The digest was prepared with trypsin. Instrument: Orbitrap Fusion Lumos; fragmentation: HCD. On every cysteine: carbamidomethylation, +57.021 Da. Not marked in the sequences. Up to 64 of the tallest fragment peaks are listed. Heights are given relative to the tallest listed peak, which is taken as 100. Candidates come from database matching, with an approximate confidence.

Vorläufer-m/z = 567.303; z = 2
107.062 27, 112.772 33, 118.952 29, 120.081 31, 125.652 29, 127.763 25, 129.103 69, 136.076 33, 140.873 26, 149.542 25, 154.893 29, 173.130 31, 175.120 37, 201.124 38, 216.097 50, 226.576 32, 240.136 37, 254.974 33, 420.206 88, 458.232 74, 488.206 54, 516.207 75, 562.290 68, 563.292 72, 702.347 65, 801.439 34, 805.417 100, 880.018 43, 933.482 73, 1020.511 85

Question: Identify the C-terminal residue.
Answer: Lysine, written K.

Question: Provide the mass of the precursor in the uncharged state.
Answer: Using (m/z − 1.00728) × 2, the mass is 1132.591 Da.

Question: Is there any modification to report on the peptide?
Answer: Yes. To be listed: deamidation on N7.

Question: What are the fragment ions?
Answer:
563.292  y5
805.417  y7
933.482  y8
1020.511  y9
201.124  b2
458.232  b4
129.103  y1-18
173.130  a2

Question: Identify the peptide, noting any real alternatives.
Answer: ISQEIGN[+0.9840]LMK, probability 0.90

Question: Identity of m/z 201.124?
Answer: It is b2 at m/z 201.124: the first 2 residues (IS), charge 1+.

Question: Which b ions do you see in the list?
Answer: b2 and b4.